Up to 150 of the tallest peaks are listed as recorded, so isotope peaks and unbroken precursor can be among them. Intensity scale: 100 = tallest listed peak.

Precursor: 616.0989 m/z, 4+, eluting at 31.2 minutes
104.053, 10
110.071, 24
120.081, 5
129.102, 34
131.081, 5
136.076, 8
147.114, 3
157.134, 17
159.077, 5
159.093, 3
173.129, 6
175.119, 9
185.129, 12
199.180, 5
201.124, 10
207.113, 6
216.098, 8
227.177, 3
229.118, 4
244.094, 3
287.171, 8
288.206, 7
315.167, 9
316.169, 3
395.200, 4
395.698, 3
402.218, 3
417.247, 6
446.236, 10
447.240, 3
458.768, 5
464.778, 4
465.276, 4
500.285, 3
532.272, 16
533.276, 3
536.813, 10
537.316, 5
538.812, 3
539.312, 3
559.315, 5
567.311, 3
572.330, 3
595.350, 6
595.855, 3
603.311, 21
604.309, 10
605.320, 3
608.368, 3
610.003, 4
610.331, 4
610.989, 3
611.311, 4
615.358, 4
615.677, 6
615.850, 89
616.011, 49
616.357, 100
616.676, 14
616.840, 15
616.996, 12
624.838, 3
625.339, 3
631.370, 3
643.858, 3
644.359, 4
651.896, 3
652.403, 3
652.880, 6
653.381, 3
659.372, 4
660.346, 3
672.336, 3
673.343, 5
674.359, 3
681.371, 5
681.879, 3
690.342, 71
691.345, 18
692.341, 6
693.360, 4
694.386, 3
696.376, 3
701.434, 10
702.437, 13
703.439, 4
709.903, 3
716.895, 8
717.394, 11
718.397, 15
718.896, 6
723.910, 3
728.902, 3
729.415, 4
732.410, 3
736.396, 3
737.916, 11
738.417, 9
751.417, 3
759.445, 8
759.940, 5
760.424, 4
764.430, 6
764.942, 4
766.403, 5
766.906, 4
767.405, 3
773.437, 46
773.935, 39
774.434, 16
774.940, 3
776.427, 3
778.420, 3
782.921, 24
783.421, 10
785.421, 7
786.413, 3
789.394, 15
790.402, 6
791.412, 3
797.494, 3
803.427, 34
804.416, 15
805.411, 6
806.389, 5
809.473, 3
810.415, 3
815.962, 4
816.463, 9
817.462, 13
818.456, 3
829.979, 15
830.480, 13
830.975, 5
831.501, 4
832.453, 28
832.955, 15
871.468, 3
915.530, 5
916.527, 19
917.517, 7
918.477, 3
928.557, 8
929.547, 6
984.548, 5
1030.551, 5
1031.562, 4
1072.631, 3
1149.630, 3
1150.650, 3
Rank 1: ASKKAEYKVAILDGAILSADEIR
Match confidence: confident
Alternative assignments: none in contention
Error: +3.1 ppm; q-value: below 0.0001; Protein match: Large ribosomal subunit protein uL10 (rplJ, B2UQY4); Location: 99-121; Taxon: Akkermansia muciniphila; Order not shown by the fragments: A1-S2, K4-A5, E6-Y7, K8-V9, D13-G14
Fragment ions:
y1	175.119
y2	288.206
y3	417.247
y4	532.272
y5	603.311
y6	690.342
y7	803.427
y7++	402.218
y8	916.527
y8++	458.768
y14++	728.902
y18+++	659.372
b2	159.077
b3	287.171
b7	778.420
b10++	538.812
b11++	595.350
b12++	651.896
b14++	737.916
b15++	773.437
b16++	829.979
y6-H2O	672.336
y7-H2O	785.421
y7-NH3	786.413
b14-NH3++	729.415
b15-H2O++	764.430
a2	131.081
DGA internal	244.094
Y immonium	136.076
y4 iso1	533.276
b10++ iso1	539.312
b11++ iso1	595.855
y5 iso1	604.309
b12++ iso1	652.403
y6 iso1	691.345
b14++ iso1	738.417
b15++ iso1	773.935
b15++ iso2	774.434
b15++ iso3	774.940
b16++ iso1	830.480
b16++ iso2	830.975

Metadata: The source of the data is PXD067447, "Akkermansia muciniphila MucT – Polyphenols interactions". The sample under study is from Akkermansia muciniphila ATCC BAA-835. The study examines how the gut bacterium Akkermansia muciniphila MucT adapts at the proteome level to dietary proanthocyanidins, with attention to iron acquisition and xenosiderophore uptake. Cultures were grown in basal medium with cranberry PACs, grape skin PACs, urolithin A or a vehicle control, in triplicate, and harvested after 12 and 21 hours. Experimental condition: strain: MucT (ATCC BAA-835); material: cells; medium: basal medium; treatment: vehicle control; time: 21 h. Peptides were generated by digestion with trypsin. The spectra come from Orbitrap Exploris 480, and fragmentation was by HCD.